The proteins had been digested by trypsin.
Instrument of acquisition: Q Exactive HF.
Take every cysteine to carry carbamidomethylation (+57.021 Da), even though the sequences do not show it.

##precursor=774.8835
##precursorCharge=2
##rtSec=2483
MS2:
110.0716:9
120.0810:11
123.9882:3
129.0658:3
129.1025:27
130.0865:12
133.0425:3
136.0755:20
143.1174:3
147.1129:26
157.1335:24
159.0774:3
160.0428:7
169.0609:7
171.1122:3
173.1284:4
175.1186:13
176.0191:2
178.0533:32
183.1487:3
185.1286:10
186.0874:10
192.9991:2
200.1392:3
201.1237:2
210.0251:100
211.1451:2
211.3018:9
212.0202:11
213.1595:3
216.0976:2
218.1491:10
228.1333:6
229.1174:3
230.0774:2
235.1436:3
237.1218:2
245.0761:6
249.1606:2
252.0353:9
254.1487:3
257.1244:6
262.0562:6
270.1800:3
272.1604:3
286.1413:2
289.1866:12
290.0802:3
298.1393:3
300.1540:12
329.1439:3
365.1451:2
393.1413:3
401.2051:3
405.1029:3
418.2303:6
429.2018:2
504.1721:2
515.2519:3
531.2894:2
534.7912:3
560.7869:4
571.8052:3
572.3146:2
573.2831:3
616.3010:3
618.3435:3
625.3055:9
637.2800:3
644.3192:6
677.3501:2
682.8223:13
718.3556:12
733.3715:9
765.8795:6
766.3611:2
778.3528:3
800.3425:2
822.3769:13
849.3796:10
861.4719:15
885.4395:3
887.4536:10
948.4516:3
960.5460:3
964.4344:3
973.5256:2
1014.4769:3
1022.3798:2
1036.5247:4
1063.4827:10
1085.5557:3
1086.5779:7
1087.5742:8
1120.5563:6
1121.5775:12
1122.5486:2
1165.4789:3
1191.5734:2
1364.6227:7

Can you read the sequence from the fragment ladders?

A precursor at m/z 774.8835 with charge 2+ means a neutral mass of 1547.752 Da.

y ladder, starting at 19.018 for water plus a proton, read from the C-terminus:
y1 147.1129: +128.0951 = K
y2 218.1491: +71.0362 = A
y3 289.1866: +71.0375 = A
y4 418.2303: +129.0437 = E
y6 618.3435: +200.1132 = a gap that fits L/I + S, or T + V (order open)
y7 733.3715: +115.0280 = D
y8 861.4719: +128.1004 = K
y9 960.5460: +99.0741 = V
What is left from the last y ion to MH+: 588.21 = residues not identified by this step

We read the b series from the N-terminus, starting from a proton (1.007):
b2 185.1286: +184.1213 = a gap that fits A + L/I (order open)
b3 300.1540: +115.0254 = D
b4 429.2018: +129.0478 = E

From b 429.2018, y 960.5460 and the neutral mass: 160.02 = C(+57.02)

From these steps alone: [184.1213 Da]DECVKD[200.1132 Da]EAAK.

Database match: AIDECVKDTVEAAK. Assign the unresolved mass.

- AI: calculated 184.121, observed 184.1213
- TV: calculated 200.116, observed 200.1132
Its calculated mass is 1547.750 Da, and the precursor gives 1547.752.

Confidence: 0.99
Fragment annotation: y1-H2O+ = 129.1025, y1+ = 147.1129, a2+ = 157.1335, y8+ = 861.4719, y12++ = 682.8223, y1-NH3+ = 130.0865, b3+ = 300.1540, y3+ = 289.1866, b2+ = 185.1286, y2+ = 218.1491, y7+ = 733.3715, y11++ = 625.3055, y12+ = 1364.6227, p-H2O++ = 765.8795, y10+ = 1120.5563, y4+ = 418.2303, y10++ = 560.7869, a3+ = 272.1604, y4-NH3+ = 401.2051, y6+ = 618.3435, imm C(cam) = 133.0425, y9+ = 960.5460, y2-H2O+ = 200.1392, y11-H2O++ = 616.3010, b4+ = 429.2018, p-NH3++ = 766.3611, y2-NH3+ = 201.1237, int(DECV) = 504.1721